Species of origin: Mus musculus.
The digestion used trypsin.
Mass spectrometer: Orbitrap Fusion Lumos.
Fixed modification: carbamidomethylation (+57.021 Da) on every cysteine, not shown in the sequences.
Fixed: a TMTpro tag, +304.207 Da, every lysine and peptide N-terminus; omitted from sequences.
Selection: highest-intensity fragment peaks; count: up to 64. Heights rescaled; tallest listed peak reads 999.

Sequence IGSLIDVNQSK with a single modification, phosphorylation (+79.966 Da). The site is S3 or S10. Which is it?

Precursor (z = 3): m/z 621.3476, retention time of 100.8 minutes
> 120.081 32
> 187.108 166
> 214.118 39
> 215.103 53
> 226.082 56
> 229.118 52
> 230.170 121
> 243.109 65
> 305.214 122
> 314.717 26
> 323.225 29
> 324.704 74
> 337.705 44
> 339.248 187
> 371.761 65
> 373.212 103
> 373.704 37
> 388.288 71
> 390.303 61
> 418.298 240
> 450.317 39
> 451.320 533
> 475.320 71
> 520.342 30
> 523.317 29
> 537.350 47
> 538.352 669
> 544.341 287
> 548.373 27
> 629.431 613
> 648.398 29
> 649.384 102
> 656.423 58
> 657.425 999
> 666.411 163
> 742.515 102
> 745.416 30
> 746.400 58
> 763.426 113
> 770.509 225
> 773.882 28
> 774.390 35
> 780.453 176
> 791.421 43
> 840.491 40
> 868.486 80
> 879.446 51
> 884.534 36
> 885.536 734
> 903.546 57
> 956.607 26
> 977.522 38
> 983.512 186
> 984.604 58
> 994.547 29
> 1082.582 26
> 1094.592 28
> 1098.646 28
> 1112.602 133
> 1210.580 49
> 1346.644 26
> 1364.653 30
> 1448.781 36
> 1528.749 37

There is a fit between y2+ at 538.352, y4+ at 780.453 and b6+ at 983.512 and S3, and none between y2+ at 538.352, y4+ at 780.453 and b6+ at 983.512 and S10. IGS(+79.97)LIDVNQSK, with S3 as the site.

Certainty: confident
Identified fragments: 657.425 -> b4-H3PO4+, 885.536 -> b6-H3PO4+, 538.352 -> y2+, 451.320 -> y1+, 544.341 -> b3-H3PO4+, 418.298 -> b1+, 770.509 -> b5-H3PO4+, 983.512 -> b6+, 780.453 -> y4+, 187.108 -> int(DV-CO), 666.411 -> y3+, 305.214 -> tag ion, 763.426 -> y4-NH3+, 649.384 -> y3-NH3+, 868.486 -> b5+, 324.704 -> y3-H2O++, 475.320 -> b2+, 243.109 -> int(NQ), 390.303 -> a1+, 984.604 -> b7-H3PO4+, 215.103 -> int(DV), 229.118 -> int(ID), 840.491 -> a5+, 214.118 -> int(VN), 977.522 -> y6-NH3+, 520.342 -> y2-H2O+, 994.547 -> y6+, 648.398 -> y3-H2O+, 1098.646 -> b8-H3PO4+, 1082.582 -> b7+